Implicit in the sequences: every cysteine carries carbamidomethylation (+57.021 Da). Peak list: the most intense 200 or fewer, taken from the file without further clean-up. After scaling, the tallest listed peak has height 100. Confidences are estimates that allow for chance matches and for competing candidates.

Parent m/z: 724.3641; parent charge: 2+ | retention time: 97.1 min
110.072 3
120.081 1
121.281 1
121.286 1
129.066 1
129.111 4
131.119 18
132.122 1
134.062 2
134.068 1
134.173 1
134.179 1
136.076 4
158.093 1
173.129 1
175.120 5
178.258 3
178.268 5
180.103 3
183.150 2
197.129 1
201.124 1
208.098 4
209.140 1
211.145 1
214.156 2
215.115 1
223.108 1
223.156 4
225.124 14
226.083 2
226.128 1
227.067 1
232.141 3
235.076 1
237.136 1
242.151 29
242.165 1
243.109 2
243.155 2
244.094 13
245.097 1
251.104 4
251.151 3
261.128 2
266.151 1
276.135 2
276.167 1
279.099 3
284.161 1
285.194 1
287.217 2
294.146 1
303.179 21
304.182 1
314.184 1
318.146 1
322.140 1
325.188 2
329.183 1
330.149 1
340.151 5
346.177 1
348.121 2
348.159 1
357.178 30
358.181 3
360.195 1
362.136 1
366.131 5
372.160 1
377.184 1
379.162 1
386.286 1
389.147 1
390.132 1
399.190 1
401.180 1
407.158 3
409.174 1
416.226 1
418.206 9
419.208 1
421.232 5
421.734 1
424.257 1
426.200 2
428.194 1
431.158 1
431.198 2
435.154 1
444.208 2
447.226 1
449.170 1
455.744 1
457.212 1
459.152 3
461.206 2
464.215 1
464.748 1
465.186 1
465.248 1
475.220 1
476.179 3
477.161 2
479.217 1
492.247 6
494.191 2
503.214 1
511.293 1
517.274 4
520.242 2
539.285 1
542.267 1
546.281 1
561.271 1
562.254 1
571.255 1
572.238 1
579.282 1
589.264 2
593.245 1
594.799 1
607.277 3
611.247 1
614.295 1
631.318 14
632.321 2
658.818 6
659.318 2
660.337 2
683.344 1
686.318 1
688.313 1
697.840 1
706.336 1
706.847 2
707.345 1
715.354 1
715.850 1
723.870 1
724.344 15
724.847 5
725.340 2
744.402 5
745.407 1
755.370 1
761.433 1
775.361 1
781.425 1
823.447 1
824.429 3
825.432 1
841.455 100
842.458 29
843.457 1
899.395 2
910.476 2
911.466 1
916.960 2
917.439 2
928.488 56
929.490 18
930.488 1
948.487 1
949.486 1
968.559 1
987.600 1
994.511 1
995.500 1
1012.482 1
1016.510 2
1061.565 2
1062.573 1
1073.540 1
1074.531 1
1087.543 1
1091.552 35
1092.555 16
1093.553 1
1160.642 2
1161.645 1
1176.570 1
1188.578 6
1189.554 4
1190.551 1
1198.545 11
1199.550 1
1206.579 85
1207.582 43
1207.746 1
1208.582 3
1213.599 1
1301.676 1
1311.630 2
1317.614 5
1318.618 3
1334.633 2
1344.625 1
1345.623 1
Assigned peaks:
129.066 → AG internal
136.076 → imm(Y)
158.093 → y1-NH3
175.120 → y1
183.150 → PI-CO internal
211.145 → PI internal
214.156 → a2
215.115 → y2-NH3
223.108 → YS-CO internal
225.124 → b2-NH3
226.128 → b2-NH3 isotope
232.141 → y2
242.151 → b2
243.155 → b2 isotope
244.094 → QD internal
245.097 → QD internal isotope
251.104 → YS internal
279.099 → DY internal
303.179 → y3
304.182 → y3 isotope
325.188 → PIN internal
329.183 → a3
330.149 → YSP-H2O internal
340.151 → b3-NH3
348.121 → DYS-H2O internal
348.159 → YSP internal
357.178 → b3
358.181 → b3 isotope
366.131 → DYS internal
401.180 → y4-NH3
407.158 → QDY internal
418.206 → y4
419.208 → y4 isotope
421.232 → y8²⁺
421.734 → y8²⁺ isotope
424.257 → PINV internal
455.744 → y9-H2O²⁺
464.748 → y9²⁺
465.248 → y9²⁺ isotope
492.247 → a4
494.191 → QDYS internal
503.214 → b4-NH3
517.274 → y5
520.242 → b4
539.285 → PINVD internal
546.281 → y10²⁺
579.282 → a5
589.264 → b5-H2O
607.277 → b5
614.295 → y6-NH3
631.318 → y6
632.321 → y6 isotope
658.818 → y12-H2O²⁺
659.318 → y12-H2O²⁺ isotope
686.318 → b6-H2O
715.354 → parent-H2O²⁺
715.850 → parent-NH3²⁺
744.402 → y7
745.407 → y7 isotope
823.447 → y8-H2O
824.429 → y8-NH3
825.432 → y8-NH3 isotope
841.455 → y8
842.458 → y8 isotope
843.457 → y8 2nd isotope
910.476 → y9-H2O
911.466 → y9-NH3
928.488 → y9
929.490 → y9 isotope
930.488 → y9 2nd isotope
1073.540 → y10-H2O
1091.552 → y10
1092.555 → y10 isotope
1093.553 → y10 2nd isotope
1188.578 → y11-H2O
1189.554 → y11-NH3
1190.551 → y11-NH3 isotope
1206.579 → y11
1207.582 → y11 isotope
1208.582 → y11 2nd isotope
1317.614 → y12-NH3
1318.618 → y12-NH3 isotope
1334.633 → y12
Proposed peptides:
* LQDYSPINVDAGR	99%
Chemical formula: C62H98N18O22
Calculated mass: 1446.7103 Da
Matched intensity: 78%
Backbone bonds with an ion: 12 of 12
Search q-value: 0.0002
Taxon: Rhizobium etli
Neutral mass: 1446.714 Da

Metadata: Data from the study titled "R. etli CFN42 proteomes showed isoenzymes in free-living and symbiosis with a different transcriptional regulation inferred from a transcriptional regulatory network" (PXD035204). The sample was sourced from Rhizobium etli CFN 42. The digestion used trypsin. Measured on LTQ (HCD).